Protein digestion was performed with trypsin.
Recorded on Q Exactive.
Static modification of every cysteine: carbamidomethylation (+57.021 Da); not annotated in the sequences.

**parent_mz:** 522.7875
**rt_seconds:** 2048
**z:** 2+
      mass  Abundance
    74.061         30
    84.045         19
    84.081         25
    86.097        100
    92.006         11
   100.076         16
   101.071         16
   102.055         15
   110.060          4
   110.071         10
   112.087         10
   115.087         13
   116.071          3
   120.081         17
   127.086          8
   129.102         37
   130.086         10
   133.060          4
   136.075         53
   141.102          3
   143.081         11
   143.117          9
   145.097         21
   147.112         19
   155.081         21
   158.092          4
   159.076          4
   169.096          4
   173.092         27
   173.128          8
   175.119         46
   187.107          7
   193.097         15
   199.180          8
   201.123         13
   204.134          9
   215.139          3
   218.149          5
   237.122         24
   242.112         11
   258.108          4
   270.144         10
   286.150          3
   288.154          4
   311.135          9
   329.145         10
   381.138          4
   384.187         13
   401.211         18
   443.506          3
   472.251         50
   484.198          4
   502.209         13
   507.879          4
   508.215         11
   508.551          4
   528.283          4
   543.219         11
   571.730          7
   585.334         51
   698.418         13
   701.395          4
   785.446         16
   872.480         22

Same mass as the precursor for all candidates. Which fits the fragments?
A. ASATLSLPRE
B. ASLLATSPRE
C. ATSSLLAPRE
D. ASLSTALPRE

ATSSLLAPRE, choice C.

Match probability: 0.99
Labelled peaks: y3+ 401.211; y4+ 472.251; y5+ 585.334; y6+ 698.418; y7+ 785.446; y8+ 872.480; b2+ 173.092; y2-H2O+ 286.150; y3-NH3+ 384.187; b2-H2O+ 155.081; b3-H2O+ 242.112; b4-H2O+ 329.145; a2+ 145.097; int. SSL-H2O 270.144; int. SSL 288.154; imm. T 74.061; imm. E-H2O 84.045; imm. L/I 86.097; imm. E 102.055; imm. R-NH3 112.087